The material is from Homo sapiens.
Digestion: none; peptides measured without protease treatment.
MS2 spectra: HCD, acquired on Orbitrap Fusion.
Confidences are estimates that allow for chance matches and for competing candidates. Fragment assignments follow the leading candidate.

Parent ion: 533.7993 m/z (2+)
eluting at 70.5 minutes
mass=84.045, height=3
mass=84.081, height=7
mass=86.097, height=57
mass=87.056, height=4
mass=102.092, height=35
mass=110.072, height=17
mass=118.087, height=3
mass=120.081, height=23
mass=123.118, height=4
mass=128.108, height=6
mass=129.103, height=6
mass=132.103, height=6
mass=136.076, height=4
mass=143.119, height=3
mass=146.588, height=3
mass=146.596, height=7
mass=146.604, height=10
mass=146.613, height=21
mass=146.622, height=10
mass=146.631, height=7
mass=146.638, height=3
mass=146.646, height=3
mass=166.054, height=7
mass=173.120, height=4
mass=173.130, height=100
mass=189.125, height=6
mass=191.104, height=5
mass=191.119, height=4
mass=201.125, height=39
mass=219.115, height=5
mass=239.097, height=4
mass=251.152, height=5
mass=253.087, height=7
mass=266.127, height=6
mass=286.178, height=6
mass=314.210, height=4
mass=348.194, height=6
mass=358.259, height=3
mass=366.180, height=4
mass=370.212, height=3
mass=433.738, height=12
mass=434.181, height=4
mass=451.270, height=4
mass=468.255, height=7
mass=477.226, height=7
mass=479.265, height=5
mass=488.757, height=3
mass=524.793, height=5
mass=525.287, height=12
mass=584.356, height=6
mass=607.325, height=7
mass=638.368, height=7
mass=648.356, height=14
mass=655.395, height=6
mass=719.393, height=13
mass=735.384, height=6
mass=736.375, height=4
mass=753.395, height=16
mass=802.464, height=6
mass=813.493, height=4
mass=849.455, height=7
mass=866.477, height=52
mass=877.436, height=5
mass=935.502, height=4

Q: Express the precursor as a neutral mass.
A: From (m/z − 1.00728) × 2 we get 1065.584 Da.

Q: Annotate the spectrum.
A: {"a2": 173.130, "Imm-L/I": 86.097, "y7": 866.477, "b2": 201.125, "Imm-H": 110.072, "y6": 753.395, "y7²⁺": 433.738, "y4": 525.287, "b8²⁺": 468.255, "y5": 638.368, "y7-NH3": 849.455, "int. HQ": 266.127, "y1": 132.103, "y6-H2O": 735.384, "int. LH": 251.152, "int. LDLH": 479.265, "p-H2O²⁺": 524.793, "b3": 314.210, "y6-NH3": 736.375, "int. DLH": 366.180, "b8": 935.502, "y3-H2O": 370.212, "Imm-Q-NH3": 84.045}

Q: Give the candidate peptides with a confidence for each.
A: {"SILDLHQQL": "98%"}

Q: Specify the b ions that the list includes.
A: b2, b3 and b8.

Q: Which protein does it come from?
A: Zinc finger protein 284 (ZNF284, Q2VY69), residues 160 to 168.